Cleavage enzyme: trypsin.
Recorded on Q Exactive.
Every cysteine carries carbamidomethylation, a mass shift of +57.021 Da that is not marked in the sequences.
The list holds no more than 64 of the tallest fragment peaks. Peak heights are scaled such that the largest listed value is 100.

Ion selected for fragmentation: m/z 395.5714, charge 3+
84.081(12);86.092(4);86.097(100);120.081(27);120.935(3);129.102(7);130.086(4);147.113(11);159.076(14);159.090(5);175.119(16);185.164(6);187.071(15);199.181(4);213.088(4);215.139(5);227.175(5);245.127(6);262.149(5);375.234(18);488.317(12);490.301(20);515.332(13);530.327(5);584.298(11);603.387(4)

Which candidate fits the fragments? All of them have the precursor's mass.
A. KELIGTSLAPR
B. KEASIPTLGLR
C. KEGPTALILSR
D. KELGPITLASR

Option: C; peptide: KEGPTALILSR. Matched b and y ions by option: 1 for A, 1 for B, 5 for C and 2 for D.

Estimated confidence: 99%
Interpreted peaks: imm. K-NH3 at 84.081, imm. L/I at 86.097, int EG-CO at 159.076, y1 at 175.119, int EG at 187.071, int LI-CO at 199.181, int LI at 227.175, y2-NH3 at 245.127, y2 at 262.149, y3 at 375.234, y4 at 488.317, b6 at 584.298